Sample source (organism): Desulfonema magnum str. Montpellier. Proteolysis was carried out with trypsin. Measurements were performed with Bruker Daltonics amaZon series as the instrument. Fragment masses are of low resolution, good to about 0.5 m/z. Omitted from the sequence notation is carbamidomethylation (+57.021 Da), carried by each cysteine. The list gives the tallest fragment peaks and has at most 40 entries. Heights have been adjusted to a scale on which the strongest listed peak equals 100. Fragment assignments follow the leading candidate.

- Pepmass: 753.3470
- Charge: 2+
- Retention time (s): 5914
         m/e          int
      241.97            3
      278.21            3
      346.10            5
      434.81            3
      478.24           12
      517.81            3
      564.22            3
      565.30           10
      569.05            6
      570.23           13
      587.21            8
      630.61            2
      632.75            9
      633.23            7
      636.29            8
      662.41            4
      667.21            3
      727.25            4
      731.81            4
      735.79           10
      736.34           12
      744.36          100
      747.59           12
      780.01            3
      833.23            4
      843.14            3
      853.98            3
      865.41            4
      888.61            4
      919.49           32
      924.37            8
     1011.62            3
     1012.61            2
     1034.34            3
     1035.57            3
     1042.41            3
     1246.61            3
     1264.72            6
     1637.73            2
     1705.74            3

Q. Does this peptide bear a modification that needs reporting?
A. No, there is none to report.

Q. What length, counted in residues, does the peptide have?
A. Peptide length = 13 residues.

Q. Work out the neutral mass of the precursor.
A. 1504.679 Da, where the mass equals 2 times (m/z − 1.00728).

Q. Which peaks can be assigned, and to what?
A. 478.24 = y4; 517.81 = y9++; 565.30 = y5; 570.23 = b5-NH3; 587.21 = b5; 632.75 = y11++; 636.29 = y6; 667.21 = b6-NH3; 744.36 = precursor-H2O++; 919.49 = y8; 924.37 = b8-NH3; 1034.34 = y9; 1246.61 = y11-H2O

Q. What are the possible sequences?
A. {"QLTEDPWASAMEK": "confident"}

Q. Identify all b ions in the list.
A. b5.